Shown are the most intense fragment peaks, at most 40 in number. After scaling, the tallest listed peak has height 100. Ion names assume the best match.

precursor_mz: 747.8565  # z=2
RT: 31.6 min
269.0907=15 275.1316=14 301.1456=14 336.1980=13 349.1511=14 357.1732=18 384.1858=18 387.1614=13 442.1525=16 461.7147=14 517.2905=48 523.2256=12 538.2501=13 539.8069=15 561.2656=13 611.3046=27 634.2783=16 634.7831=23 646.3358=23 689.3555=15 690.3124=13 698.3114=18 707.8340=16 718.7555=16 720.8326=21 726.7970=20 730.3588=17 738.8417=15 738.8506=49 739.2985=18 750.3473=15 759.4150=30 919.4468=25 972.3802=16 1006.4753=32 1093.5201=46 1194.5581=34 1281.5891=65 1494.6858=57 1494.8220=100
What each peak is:
* 517.2905 = y4
* 646.3358 = y5
* 759.4150 = y6
* 919.4468 = y7
* 1006.4753 = y8
* 1093.5201 = y9
* 1194.5581 = y10
* 1281.5891 = y11
* 698.3114 = y12++
* 301.1456 = b3
* 538.2501 = y9-H2O++
* 384.1858 = b4-H2O
* 738.8506 = prec-H2O++
* 1494.6858 = prec
First choice: VNSTSSC[Carbamidomethyl]IEQLEK, probability 99%
Molecular formula: C60H103N17O25S | Calculated mass: 1493.7032 Da | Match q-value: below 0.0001 | Protein: Huntingtin-interacting protein 1 (HIP1, F1MWF0) | Residues: 662-674 | Residues whose order the peaks leave open: Q10-K13

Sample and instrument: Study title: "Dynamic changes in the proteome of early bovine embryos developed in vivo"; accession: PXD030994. This one is from Bos taurus. Conditions of this sample: strain: Holstein (donor dams); material: pooled embryos; setting: developed in vivo; time: blastocyst. Proteolysis: trypsin. Measurements were performed with timsTOF Pro as the instrument.